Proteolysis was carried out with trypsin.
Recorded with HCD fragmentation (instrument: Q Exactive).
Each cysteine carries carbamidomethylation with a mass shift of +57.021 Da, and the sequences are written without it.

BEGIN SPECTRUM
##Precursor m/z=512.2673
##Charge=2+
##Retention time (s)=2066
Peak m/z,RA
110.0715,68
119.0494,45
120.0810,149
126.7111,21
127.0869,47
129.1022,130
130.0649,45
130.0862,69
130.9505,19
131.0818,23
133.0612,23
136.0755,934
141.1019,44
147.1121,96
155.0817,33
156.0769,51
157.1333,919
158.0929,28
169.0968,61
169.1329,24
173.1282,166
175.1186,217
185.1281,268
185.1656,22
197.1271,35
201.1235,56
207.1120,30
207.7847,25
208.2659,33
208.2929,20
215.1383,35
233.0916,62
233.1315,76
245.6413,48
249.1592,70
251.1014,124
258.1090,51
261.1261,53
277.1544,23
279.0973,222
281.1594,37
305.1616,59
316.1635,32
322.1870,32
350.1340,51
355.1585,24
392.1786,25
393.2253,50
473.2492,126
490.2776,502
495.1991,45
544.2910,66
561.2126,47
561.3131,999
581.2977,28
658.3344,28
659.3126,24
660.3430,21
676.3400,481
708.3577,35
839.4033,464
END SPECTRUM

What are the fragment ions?
y1+ +R (175.1186); y2+ +F (322.1870); y3+ +A (393.2253); y4+ +P (490.2776); y4++ (245.6413); y5+ +A (561.3131); y5++ (281.1594); y6+ +D (676.3400); y7+ +Y (839.4033); b2+ +AL (185.1281); y1-NH3+ (158.0929); y2-NH3+ (305.1616); y4-NH3+ (473.2492); y5-NH3+ (544.2910); y6-H2O+ (658.3344); y6-NH3+ (659.3126); a2+ (157.1333); int AP-CO (141.1019); int AP (169.0968); int LY-CO (249.1592); int YD-CO (251.1014); int LY (277.1544); int YD (279.0973); int PAF (316.1635); int YDA (350.1340); int DAPA (355.1585); int LYD (392.1786); imm(F) (120.0810); imm(Y) (136.0755)

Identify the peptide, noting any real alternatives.
ALYDAPAFR, firm

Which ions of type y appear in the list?
y1, y2, y3, y4, y5, y6 and y7.

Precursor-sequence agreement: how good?
The theoretical value, m/z 512.2665, yields a relative error of +1.5 ppm.